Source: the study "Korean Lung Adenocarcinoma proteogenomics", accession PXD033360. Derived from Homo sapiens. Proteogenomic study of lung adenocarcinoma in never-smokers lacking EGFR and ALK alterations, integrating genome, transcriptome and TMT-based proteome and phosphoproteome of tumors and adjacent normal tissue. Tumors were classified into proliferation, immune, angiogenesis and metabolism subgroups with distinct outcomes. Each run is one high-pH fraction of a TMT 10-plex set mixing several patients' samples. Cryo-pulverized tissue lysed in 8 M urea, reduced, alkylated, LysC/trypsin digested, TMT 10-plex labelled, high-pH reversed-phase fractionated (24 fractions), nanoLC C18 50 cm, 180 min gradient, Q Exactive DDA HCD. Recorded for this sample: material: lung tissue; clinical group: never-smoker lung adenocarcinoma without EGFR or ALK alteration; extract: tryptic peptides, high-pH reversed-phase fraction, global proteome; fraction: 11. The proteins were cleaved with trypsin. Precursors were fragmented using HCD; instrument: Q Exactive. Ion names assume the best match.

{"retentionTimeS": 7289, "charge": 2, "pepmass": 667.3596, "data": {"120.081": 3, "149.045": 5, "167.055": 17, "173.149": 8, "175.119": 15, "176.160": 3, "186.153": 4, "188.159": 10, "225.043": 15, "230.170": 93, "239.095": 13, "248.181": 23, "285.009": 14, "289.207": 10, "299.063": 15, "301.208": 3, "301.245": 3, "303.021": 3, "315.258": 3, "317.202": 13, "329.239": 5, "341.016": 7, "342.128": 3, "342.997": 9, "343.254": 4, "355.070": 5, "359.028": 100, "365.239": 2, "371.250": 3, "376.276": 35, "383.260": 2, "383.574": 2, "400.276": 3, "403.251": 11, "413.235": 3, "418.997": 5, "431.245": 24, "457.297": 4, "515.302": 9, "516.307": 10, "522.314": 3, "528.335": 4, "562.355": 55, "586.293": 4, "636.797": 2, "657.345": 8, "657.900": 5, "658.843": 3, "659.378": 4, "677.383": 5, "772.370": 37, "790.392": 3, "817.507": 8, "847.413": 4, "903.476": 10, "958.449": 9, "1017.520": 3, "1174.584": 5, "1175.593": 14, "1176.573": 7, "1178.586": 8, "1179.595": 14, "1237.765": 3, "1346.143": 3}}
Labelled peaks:
intact tag: 230.170
a1+: 289.207
b1+: 317.202
int PED: 342.128
y1+: 376.276
a2+: 403.251
b2-H2O+: 413.235
b2+: 431.245
y2+: 562.355
b4+: 657.345
precursor-NH3++: 658.843
y3-H2O+: 659.378
y3+: 677.383
b5+: 772.370
y5+: 903.476
b6+: 958.449
y6+: 1017.520
Putative peptide: [+229.1629]-SNPEDWK[+229.1629], 95%
PTMs: a TMT 6/10/11-plex tag on the N-terminus and a TMT 6/10/11-plex tag on K7
Molecular formula: C54[13C]8H94N12[15N]2O18
Theoretical neutral mass: 1332.7080 Da
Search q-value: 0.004
From protein: Procollagen-lysine,2-oxoglutarate 5-dioxygenase 1 (PLOD1, Q02809)
Protein positions: 525-531
Observed mass: 1332.705 Da
Termini: one end was not made by the enzyme
Order not shown by the fragments: P3-E4